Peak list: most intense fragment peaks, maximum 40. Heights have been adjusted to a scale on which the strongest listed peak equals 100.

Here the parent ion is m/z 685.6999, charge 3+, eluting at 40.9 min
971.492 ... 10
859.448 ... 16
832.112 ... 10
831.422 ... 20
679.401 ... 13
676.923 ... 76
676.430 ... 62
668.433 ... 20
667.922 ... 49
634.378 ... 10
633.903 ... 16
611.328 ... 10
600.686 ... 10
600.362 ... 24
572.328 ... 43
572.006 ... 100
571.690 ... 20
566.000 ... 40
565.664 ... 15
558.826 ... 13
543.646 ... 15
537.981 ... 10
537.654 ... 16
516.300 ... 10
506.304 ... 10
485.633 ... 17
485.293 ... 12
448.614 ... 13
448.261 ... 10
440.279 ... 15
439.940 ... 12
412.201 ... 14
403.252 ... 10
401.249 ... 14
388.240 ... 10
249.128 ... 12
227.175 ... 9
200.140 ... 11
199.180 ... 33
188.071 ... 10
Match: ILGGHLDAKGSFPWQAKMV - 0.90
Mods: none; Molecular formula: C95H147N25O24S; Theoretical neutral mass: 2054.0772 Da; Mass error: +0.3 ppm; Cleavages seen: 5 of 18; Neutral mass: 2054.078 Da
Fragment matches: [(199.180, "a2"), (227.175, "b2"), (249.128, "y2"), (448.261, "y4"), (831.422, "b16-NH3++"), (859.448, "y7"), (971.492, "y18++")]

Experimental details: Source organism: Homo sapiens. Conditions of this sample: material: blood serum; clinical group: healthy; extract: endogenous peptides (below 10 kDa ultrafiltrate, C18 desalted). Protease digestion: not performed. Instrument used: Q Exactive HF.